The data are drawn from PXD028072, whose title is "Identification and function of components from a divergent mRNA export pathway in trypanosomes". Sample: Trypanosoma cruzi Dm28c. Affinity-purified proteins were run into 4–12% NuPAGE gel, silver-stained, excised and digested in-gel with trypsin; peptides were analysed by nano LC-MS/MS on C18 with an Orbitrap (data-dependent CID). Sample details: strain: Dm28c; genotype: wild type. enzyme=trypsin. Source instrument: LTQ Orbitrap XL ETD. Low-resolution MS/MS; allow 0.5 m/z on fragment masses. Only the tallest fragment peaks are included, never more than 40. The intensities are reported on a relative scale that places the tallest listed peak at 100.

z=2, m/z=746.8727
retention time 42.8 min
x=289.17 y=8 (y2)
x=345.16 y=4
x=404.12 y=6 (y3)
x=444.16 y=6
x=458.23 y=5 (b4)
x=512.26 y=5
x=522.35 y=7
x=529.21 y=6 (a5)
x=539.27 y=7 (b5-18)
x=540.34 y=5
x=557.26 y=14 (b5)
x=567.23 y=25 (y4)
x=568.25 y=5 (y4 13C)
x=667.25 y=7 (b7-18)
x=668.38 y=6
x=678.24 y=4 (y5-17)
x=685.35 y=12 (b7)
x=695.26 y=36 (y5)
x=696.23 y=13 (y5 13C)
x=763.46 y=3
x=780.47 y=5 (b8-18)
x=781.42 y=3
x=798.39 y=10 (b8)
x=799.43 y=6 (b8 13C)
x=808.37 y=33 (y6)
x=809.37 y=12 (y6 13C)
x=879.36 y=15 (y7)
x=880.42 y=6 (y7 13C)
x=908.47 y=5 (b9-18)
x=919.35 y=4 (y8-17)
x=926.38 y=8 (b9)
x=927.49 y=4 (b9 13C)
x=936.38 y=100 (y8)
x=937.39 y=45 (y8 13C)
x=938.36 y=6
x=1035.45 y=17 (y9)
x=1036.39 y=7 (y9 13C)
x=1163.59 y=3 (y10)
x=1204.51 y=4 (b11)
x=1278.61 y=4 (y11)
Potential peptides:
  LTDQVGALQYDNR [confident]
Elemental formula: C63H101N19O23
Calculated mass: 1491.7318 Da
Error: -0.6 ppm
Intensity explained: 91%
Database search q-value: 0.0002
Order not fixed by the main ion series: L1-T2, N12-R13